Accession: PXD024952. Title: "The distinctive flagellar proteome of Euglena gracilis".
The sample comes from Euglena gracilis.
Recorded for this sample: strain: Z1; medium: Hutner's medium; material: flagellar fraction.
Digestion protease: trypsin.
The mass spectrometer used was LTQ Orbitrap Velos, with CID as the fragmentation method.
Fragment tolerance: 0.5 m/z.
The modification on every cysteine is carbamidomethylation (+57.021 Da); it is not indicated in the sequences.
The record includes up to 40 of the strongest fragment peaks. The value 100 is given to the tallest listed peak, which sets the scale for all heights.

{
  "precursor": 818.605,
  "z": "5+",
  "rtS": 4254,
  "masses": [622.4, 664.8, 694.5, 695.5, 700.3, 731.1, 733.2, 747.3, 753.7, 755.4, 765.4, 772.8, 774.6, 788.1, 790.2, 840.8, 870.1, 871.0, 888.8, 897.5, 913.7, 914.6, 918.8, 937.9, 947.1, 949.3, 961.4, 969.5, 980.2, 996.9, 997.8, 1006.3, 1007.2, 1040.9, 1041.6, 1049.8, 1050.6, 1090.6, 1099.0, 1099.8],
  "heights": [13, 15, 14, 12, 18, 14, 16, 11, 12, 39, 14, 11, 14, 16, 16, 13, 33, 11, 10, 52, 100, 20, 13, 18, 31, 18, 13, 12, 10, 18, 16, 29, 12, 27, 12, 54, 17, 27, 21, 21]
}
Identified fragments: 774.6 [b14^2] | 790.2 [y14^2] | 870.1 [y15^2] | 897.5 [b16^2] | 913.7 [y16^2] | 918.8 [y8] | 947.1 [b17^2] | 969.5 [b9] | 1006.3 [y18^2] | 1049.8 [y19^2]
Possible peptides:
1) TIVM(ox)GVNHTEYQASMDVVSNASCTTNCLAPLVHVLLK 0.50
2) TIVMGVNHTEYQASM(ox)DVVSNASCTTNCLAPLVHVLLK 0.40
Measured neutral mass: 4087.989 Da